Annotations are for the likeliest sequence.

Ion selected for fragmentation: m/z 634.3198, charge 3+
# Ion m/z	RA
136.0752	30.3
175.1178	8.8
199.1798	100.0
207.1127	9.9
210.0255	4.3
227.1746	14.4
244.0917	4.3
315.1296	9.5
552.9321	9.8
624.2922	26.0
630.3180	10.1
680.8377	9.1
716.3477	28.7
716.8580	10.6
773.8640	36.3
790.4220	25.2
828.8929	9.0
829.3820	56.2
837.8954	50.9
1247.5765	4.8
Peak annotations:
mz,ion
199.1798,a2
227.1746,b2
244.0917,int. QD
315.1296,int. QDA
624.2922,y11(2+)
680.8377,y12(2+)
716.3477,y13(2+)
773.8640,y14(2+)
828.8929,y15-H2O(2+)
829.3820,y15-NH3(2+)
837.8954,y15(2+)
1247.5765,y11
Leading candidate: LIQDALSDEAWNRNGAK (fairly confident, 90%)
Formula: C81H129N25O28 | Explained intensity: 76% | Bonds covered: 5 of 16 | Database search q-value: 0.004 | Taxon: Pseudomonas putida | Stretches of unproven order: S7-K17

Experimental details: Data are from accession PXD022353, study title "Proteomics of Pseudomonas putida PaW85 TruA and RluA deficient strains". Derived from Pseudomonas putida KT2440. Sample conditions: strain: PaW85 (KT2440 isogenic); material: whole cells; genotype: rluA deletion; medium: M9 glucose + casamino acids; time: mid-log phase. For digestion, trypsin was used. The instrument in this experiment was LTQ Orbitrap XL.